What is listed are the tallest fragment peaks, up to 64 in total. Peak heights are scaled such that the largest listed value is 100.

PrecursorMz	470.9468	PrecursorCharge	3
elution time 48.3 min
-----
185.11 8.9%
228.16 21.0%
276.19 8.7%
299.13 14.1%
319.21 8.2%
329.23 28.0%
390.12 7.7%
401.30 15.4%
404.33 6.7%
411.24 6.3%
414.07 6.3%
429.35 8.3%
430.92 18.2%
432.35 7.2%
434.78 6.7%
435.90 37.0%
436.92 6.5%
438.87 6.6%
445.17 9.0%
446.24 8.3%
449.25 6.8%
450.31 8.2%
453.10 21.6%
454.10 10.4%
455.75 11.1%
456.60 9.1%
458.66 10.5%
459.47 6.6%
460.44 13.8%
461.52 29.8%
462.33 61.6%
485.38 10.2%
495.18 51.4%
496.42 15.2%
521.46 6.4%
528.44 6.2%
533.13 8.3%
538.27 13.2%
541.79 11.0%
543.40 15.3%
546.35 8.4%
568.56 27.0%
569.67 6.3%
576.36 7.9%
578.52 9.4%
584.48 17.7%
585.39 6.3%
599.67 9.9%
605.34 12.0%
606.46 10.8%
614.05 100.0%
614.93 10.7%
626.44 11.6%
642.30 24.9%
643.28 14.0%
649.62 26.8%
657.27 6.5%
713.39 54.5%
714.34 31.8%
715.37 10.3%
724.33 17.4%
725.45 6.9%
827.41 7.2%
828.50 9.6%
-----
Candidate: LAAERIDVTLPGR
Certainty: very high
Calculated mass: 1409.7991 Da
Mass error: +13.8 ppm
Share of listed intensity explained: 30%
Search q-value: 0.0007
Measured neutral mass: 1409.819 Da
Peak annotations:
* 329.23 = y3
* 543.40 = y5
* 642.30 = y6
* 435.90 = y8^2
* 578.52 = y10^2
* 614.05 = y11^2
* 649.62 = y12^2
* 185.11 = b2
* 434.78 = b8^2
* 485.38 = b9^2
* 541.79 = b10^2
* 228.16 = a3

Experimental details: Recorded for this sample: organism: Azotobacter chroococcum; strain: NCIMB 8003; material: cells. Protease used: trypsin. Data were collected with CID fragmentation on Orbitrap Fusion. Expect fragment mass errors of up to 0.5 m/z.